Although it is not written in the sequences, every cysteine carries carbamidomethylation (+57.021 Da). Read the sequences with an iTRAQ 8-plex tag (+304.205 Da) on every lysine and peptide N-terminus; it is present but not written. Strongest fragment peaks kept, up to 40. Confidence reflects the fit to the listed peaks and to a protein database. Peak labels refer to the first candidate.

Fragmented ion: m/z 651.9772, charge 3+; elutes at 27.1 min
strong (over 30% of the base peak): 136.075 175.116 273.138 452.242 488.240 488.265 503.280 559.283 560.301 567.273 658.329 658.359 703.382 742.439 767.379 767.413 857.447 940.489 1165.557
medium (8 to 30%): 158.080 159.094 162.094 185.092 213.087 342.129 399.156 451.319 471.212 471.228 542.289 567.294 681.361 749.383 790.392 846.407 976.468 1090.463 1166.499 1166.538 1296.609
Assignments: 175.116 = y1 +R, 488.240 = y4 +PTD, 559.283 = y5 +A, 658.359 = y6 +V, 846.407 = y8 +GM, 1090.463 = y10 +DE, 452.242 = b1 +M(ox), 567.273 = b2 +D, 767.379 = b4 +LS, 1165.557 = b8, 471.212 = y4-NH3, 703.382 = b4-CH4SO, 749.383 = b4-H2O, 342.129 = internal-PDE
Proposed peptide: M(ox)DLSPDEGMVAPTDR
Probability correct: 0.99
Next best: none in contention
Mods: oxidation on M1
Molecular formula: C73[13C]7H132N21[15N]O30S2
Theoretical neutral mass: 1952.9126 Da
Explained intensity: 42%
Bond coverage: 10 of 14
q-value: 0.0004
Source protein: Microtubule-associated protein (MAP4, A0ABI8AQJ9)
Neutral mass: 1952.910 Da

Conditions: The analysed material came from Felis catus. Recorded for this sample: time: 7 days post-infection. The protease used was trypsin. Data were collected on TripleTOF 5600.